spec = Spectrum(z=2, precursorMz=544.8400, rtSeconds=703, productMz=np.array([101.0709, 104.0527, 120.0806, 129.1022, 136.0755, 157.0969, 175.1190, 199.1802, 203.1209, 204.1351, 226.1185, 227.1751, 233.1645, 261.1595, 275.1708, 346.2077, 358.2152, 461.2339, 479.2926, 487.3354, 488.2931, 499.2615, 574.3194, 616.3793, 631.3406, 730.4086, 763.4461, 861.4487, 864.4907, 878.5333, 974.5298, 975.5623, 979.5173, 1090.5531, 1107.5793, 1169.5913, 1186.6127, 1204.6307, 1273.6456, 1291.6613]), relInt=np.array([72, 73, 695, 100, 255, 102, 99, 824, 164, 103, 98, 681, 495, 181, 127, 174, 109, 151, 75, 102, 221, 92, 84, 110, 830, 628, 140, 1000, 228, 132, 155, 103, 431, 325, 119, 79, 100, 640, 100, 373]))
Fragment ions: 129.1022 y1-H2O+; 136.0755 Imm-Y; 479.2926 y9-H2O++; 488.2931 y9++; 631.3406 b6+; 730.4086 b7+; 878.5333 y8+
Best hit: LPGTYVVVLK (prob. 90%)
PTMs: none; Molecular formula: C53H89N11O13; Calculated mass: 1087.6641 Da; Share of listed intensity explained: 21%; Bond coverage: 4 of 9; Residues whose order the peaks leave open: G3-V6, V8-K10

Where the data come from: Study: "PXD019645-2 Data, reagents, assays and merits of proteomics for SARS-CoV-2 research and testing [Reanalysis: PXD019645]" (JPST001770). Proteolytic enzyme: trypsin. Measurements were performed with Orbitrap Fusion Lumos as the instrument.